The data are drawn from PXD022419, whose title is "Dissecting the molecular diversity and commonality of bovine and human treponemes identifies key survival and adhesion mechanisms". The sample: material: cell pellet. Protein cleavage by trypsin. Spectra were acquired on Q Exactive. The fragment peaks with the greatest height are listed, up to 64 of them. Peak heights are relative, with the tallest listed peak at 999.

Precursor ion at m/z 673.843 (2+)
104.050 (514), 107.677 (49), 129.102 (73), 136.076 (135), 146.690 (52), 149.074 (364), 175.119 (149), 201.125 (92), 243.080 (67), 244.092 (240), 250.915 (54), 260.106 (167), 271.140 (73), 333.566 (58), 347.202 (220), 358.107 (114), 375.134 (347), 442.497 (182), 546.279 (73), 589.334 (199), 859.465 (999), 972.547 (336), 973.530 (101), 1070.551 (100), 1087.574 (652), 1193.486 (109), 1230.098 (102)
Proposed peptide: MQDIGNVLETAR
How sure: 99%
Calculated mass: 1345.6660 Da
Protein match: HTH cro/C1-type domain-containing protein (HMPREF9195_02266, A0AA87TE20)
Neutral mass: 1345.671 Da
Matched peaks:
104.050: immonium M
175.119: y1
243.080: b2-NH3
244.092: int QD
260.106: b2
271.140: int GNV
347.202: y3
358.107: b3-NH3
375.134: b3
589.334: y5
859.465: y8
972.547: y9
1070.551: y10-NH3
1087.574: y10